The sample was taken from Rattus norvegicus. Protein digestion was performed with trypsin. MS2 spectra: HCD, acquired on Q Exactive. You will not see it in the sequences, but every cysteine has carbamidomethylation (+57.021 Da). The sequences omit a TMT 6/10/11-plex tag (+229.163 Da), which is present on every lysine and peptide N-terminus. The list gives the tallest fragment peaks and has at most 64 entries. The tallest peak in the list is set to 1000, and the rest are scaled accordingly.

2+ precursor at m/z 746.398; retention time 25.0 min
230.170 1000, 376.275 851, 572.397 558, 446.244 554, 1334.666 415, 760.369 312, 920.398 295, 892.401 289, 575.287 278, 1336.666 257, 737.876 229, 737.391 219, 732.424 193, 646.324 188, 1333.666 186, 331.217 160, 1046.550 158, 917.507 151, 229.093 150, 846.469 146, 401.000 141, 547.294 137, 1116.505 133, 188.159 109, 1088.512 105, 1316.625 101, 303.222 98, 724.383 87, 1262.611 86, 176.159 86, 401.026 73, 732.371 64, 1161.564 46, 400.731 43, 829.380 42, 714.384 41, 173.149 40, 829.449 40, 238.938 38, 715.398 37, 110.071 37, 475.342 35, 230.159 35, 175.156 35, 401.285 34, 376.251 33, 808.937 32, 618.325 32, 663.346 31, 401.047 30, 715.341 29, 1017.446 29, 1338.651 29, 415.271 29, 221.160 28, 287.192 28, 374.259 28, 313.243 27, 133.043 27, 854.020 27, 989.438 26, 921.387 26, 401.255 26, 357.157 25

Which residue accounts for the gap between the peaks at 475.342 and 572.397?
Here the gap is 97.055, a match for proline (P) with its residue mass of 97.053.

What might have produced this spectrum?
1. TDEANCPVK (confidence 99%)

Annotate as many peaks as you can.
133.043 imm(C(cam))
230.170 whole tag
303.222 a1
331.217 b1
357.157 internal CPV
376.275 y1
446.244 b2
475.342 y2
547.294 a3
572.397 y3
575.287 b3
618.325 a4
646.324 b4
715.398 y4-NH3
732.371 a5
732.424 y4
737.391 precursor-H2O++
737.876 precursor-NH3++
760.369 b5
829.449 y5-NH3
846.469 y5
892.401 a6
917.507 y6
920.398 b6
1017.446 b7
1046.550 y7

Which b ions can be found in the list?
b1, b2, b3, b4, b5, b6 and b7.

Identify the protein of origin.
Heparan sulfate proteoglycan 2 (Hspg2, F1LTJ5), residues 370 to 378.

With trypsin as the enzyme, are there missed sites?
No missed sites.

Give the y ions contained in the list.
y1, y2, y3, y4, y5, y6 and y7.